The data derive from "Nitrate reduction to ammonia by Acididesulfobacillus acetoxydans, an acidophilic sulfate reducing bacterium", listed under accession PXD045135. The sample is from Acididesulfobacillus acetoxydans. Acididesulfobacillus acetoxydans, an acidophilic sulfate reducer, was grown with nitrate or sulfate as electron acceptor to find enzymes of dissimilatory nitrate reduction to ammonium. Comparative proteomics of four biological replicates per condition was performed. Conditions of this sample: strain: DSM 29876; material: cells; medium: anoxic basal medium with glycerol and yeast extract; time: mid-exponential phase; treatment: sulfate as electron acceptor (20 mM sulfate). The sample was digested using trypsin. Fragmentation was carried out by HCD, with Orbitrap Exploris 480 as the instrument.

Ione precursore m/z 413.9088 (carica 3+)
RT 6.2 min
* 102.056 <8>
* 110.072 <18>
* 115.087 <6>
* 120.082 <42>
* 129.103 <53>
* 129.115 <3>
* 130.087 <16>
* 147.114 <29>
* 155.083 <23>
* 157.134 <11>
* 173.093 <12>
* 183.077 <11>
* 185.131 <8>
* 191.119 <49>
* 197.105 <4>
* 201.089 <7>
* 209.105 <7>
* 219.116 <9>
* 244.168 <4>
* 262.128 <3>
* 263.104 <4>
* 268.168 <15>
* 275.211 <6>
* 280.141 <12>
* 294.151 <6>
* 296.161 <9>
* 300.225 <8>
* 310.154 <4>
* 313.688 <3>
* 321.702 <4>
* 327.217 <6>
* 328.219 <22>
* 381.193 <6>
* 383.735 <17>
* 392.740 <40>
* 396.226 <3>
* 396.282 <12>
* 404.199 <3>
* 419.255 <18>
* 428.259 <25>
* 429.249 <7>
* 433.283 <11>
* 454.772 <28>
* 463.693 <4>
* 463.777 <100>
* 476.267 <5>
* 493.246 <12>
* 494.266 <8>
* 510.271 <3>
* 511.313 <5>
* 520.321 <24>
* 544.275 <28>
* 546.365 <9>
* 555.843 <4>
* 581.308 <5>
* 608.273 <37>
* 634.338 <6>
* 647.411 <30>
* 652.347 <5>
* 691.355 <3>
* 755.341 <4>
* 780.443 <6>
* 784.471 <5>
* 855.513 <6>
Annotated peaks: 463.78 = y9++ | 129.10 = y1-H2O | 392.74 = y7++ | 647.41 = y6 | 147.11 = y1 | 454.77 = y9-H2O++ | 428.26 = y8++ | 520.32 = y10++ | 110.07 = imm(H) | 419.26 = y8-H2O++ | 383.74 = y7-H2O++ | 130.09 = y1-NH3 | 280.14 = int(AAH) | 173.09 = a2 | 157.13 = int(AI-CO) | 183.08 = b2-H2O | 433.28 = y4 | 296.16 = b3-H2O | 546.37 = y5 | 102.06 = a1 | 185.13 = int(AI) | 209.11 = int(AH) | 201.09 = b2 | 275.21 = y2 | 855.51 = y8 | 381.19 = int(AAHT) | 511.31 = y10-H2O++ | 784.47 = y7 | 555.84 = y11++ | 310.15 = int(AHT)
Call: EAIAAHTLSAKK
Confidence: 99%
Also possible: n/a
Precursor mass error: +5.1 ppm | Backbone bonds with an ion: 10 of 11 | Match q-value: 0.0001 | Residues whose order the peaks leave open: S9-A10